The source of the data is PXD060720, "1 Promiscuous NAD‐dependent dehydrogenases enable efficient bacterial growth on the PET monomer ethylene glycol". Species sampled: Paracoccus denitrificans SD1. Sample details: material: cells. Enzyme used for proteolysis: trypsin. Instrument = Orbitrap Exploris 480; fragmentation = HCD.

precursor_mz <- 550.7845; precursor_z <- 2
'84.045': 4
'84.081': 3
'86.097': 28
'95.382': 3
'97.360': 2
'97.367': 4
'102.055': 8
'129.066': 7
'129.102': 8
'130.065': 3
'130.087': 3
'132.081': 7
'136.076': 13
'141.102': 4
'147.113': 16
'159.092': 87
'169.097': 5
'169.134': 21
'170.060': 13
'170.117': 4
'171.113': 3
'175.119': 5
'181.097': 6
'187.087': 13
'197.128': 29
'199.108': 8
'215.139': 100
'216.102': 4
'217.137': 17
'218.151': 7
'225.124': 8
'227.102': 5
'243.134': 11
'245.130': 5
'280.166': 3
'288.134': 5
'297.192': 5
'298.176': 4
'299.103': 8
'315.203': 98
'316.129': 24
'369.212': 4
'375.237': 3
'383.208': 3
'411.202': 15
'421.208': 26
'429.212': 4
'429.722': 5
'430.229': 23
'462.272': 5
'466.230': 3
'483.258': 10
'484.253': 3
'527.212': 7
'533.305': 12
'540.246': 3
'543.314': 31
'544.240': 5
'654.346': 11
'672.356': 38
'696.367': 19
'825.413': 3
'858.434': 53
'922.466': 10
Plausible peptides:
* EIWEIDPAK (confidence 99%)
PTMs: none; Molecular formula: C51H77N11O16; Matched intensity: 71%; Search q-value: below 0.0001; From protein: Electron transfer flavoprotein-ubiquinone oxidoreductase (Pden_0425, A1AZ45); Measured neutral mass: 1099.554 Da; Residues whose order the peaks leave open: E1-I2
Interpreted peaks:
'84.045': 4 (Imm-E-H2O)
'84.081': 3 (Imm-K-NH3)
'86.097': 28 (Imm-L/I)
'95.382': 3 (?)
'97.360': 2 (?)
'97.367': 4 (?)
'102.055': 8 (a1)
'129.066': 7 (?)
'129.102': 8 (y1-H2O)
'130.065': 3 (?)
'130.087': 3 (y1-NH3)
'132.081': 7 (?)
'136.076': 13 (?)
'141.102': 4 (int(PA-CO))
'147.113': 16 (y1)
'159.092': 87 (Imm-W)
'169.097': 5 (int(PA))
'169.134': 21 (?)
'170.060': 13 (?)
'170.117': 4 (?)
'171.113': 3 (?)
'175.119': 5 (?)
'181.097': 6 (?)
'187.087': 13 (?)
'197.128': 29 (?)
'199.108': 8 (?)
'215.139': 100 (a2)
'216.102': 4 (?)
'217.137': 17 (?)
'218.151': 7 (y2)
'225.124': 8 (b2-H2O)
'227.102': 5 (?)
'243.134': 11 (b2)
'245.130': 5 (?)
'280.166': 3 (?)
'288.134': 5 (int(WE-CO))
'297.192': 5 (y3-H2O)
'298.176': 4 (y3-NH3)
'299.103': 8 (?)
'315.203': 98 (y3)
'316.129': 24 (int(WE))
'369.212': 4 (?)
'375.237': 3 (?)
'383.208': 3 (?)
'411.202': 15 (b3-H2O)
'421.208': 26 (y7-NH3++)
'429.212': 4 (b3)
'429.722': 5 (y7++)
'430.229': 23 (y4)
'462.272': 5 (?)
'466.230': 3 (?)
'483.258': 10 (?)
'484.253': 3 (?)
'527.212': 7 (?)
'533.305': 12 (?)
'540.246': 3 (b4-H2O)
'543.314': 31 (y5)
'544.240': 5 (int(WEID))
'654.346': 11 (y6-H2O)
'672.356': 38 (y6)
'696.367': 19 (?)
'825.413': 3 (?)
'858.434': 53 (y7)
'922.466': 10 (?)